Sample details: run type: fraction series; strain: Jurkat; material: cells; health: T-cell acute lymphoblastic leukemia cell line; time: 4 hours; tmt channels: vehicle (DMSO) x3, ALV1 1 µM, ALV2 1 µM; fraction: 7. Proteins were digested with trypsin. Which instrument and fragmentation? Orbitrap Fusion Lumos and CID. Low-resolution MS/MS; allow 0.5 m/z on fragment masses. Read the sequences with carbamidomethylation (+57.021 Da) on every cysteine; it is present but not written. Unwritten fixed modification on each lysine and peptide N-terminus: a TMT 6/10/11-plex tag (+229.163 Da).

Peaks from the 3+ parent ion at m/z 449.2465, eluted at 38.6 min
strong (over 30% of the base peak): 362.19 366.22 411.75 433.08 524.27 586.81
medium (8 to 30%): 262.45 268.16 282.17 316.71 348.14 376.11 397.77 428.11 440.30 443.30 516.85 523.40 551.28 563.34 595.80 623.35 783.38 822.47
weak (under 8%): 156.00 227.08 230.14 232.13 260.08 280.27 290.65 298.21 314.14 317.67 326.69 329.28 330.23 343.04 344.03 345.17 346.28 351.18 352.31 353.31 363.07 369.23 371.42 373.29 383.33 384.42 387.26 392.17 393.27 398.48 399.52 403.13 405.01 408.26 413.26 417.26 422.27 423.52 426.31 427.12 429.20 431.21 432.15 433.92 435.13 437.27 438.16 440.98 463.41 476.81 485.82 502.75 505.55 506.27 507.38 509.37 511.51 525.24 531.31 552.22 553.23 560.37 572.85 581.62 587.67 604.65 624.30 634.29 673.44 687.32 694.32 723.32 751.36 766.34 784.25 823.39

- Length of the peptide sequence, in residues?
  It contains 10 residues.

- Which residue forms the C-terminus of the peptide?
  That is histidine (H).

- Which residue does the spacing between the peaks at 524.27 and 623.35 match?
  The distance between the peaks is 99.08, which fits the residue mass of valine (V), 99.07.

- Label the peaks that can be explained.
  156.00 -> y1, 314.14 -> y3, 524.27 -> y5, 262.45 -> y5²⁺, 623.35 -> y6, 783.38 -> y7, 392.17 -> y7²⁺, 329.28 -> b1, 426.31 -> b2, 563.34 -> b3, 282.17 -> b3²⁺, 362.19 -> b4²⁺, 822.47 -> b5, 411.75 -> b5²⁺, 516.85 -> b7²⁺, 560.37 -> b8²⁺, 595.80 -> b9²⁺, 506.27 -> y5-H2O, 551.28 -> b8-H2O²⁺, 586.81 -> b9-H2O²⁺, 443.30 -> prec-H2O³⁺, 507.38 -> y5-H2O 13C, 525.24 -> y5 13C, 624.30 -> y6 13C, 784.25 -> y7 13C, 823.39 -> b5 13C

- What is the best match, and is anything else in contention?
  #1 VPHCVPISAH: secure, 99%

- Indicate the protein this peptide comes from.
  Developmentally-regulated GTP-binding protein 1 (DRG1, Q9Y295), residues 264 to 273.

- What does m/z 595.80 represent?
  The peak at m/z 595.80 is the ion b9²⁺, which here means the first 9 residues (VPHCVPISA), charge 2+.

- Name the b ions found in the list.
  b1, b2, b3, b4, b5, b7, b8 and b9.

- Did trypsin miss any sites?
  None were missed.